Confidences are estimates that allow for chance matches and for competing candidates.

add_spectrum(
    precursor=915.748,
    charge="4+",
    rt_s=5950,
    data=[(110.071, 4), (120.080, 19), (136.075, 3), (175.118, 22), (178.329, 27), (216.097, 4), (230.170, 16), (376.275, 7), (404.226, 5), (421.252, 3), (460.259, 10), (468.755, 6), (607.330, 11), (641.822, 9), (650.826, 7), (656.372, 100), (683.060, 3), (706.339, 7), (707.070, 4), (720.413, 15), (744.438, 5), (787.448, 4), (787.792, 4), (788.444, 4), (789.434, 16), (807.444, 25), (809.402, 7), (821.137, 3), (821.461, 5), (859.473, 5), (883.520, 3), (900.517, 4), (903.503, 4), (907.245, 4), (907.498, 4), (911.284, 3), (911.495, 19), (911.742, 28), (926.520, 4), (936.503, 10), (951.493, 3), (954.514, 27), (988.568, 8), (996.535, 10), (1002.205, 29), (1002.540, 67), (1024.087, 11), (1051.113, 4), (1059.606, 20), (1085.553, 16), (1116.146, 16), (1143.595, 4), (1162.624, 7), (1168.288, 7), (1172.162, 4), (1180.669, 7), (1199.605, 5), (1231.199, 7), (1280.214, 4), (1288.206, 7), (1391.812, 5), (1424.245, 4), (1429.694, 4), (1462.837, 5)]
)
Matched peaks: y1 175.118; y6 656.372; y13++ 988.568; y14++ 1024.087; y14+++ 683.060; y15++ 1059.606; y16++ 1116.146; y16+++ 744.438; y17++ 1180.669; y17+++ 787.448; y18++ 1231.199; y18+++ 821.137; y19++ 1288.206; b2 460.259; b3 607.330; b4 720.413; b5 807.444; b6 954.514; b7 1085.553; b8 1199.605; b10 1429.694; b20+++ 1002.205; b25+++ 1162.624; y17-NH3++ 1172.162; b5-H2O 789.434; b6-H2O 936.503; a6 926.520; p-NH3++++ 911.495; internal NT 216.097; immonium F 120.080; intact tag 230.170; p-NH3++++ M+1 911.742; b20+++ M+1 1002.540
Leading candidate: [TMT6plex]-TEFLSFMNTELAAFTK[TMT6plex]NQK[TMT6plex]DPGVLDR
Chance of being right: 99%
Runners-up: none
Modified residues: a TMT 6/10/11-plex tag on the N-terminus, a TMT 6/10/11-plex tag on K16 and a TMT 6/10/11-plex tag on K19
Bonds covered: 14 of 25
Order taken from the database: T1-E2, F14-D20, P21-D25

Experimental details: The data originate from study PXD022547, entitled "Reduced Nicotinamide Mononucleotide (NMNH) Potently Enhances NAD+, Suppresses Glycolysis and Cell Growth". Source species: Homo sapiens. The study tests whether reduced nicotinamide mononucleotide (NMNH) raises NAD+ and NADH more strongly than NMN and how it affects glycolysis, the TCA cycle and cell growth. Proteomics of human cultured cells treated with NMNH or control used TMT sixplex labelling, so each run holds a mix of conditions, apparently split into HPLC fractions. Recorded for this sample: material: cultured cells. Proteolysis was carried out with trypsin. Data were collected with HCD fragmentation on Orbitrap Fusion Lumos.